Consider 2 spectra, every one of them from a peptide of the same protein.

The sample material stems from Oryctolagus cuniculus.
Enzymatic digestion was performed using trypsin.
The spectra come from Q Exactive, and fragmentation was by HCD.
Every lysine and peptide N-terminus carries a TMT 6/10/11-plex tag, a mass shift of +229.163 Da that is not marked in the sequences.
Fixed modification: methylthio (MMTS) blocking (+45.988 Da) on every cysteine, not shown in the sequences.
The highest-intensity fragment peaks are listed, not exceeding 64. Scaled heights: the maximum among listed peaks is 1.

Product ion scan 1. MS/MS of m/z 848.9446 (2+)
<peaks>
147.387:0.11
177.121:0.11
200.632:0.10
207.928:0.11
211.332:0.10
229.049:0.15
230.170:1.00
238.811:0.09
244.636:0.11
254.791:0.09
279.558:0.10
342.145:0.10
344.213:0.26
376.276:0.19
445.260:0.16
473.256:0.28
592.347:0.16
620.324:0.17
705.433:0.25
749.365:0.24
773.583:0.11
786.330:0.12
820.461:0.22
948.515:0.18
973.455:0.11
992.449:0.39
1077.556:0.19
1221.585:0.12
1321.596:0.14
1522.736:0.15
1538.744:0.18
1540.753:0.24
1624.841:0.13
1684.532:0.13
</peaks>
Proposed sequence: NEFEQDLSEK
Confidence in the match: near certain
Also possible: none
Identified fragments: 230.170 = intact tag | 992.449 = b6 | 473.256 = b2 | 344.213 = b1 | 705.433 = y4 | 749.365 = b4 | 820.461 = y5 | 376.276 = y1 | 1077.556 = y7 | 948.515 = y6 | 620.324 = b3 | 592.347 = y3 | 445.260 = a2 | 1321.596 = b9

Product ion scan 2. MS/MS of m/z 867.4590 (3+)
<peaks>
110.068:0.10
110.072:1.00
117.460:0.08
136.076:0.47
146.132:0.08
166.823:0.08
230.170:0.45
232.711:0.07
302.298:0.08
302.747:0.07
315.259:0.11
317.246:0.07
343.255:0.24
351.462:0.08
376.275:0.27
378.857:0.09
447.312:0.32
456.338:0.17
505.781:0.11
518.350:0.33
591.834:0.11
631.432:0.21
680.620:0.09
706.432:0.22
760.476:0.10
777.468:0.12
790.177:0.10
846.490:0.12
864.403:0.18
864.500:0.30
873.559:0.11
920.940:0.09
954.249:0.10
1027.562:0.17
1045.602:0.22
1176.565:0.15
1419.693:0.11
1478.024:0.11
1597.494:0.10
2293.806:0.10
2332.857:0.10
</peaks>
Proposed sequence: LLSYASYCIEHGDLELAAK
Confidence in the match: near certain
Also possible: none
Identified fragments: 110.072 = Imm-H | 136.076 = Imm-Y | 230.170 = intact tag | 518.350 = y3 | 447.312 = y2 | 864.500 = b6 | 376.275 = y1 | 343.255 = b1 | 1045.602 = y8 | 706.432 = b4 | 631.432 = y4 | 864.403 = b13^2 | 456.338 = b2 | 1027.562 = b7 | 1176.565 = b8 | 777.468 = b5 | 846.490 = b6-18 | 591.834 = y9^2 | 315.259 = a1 | 873.559 = y6 | 760.476 = y5 | 920.940 = b14^2

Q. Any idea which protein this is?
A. MICOS complex subunit MIC60 (IMMT, G1SYR9).

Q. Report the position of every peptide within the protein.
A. NEFEQDLSEK (507-516), LLSYASYCIEHGDLELAAK (690-708).

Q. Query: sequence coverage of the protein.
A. Coverage = 29/758 residues = 4%.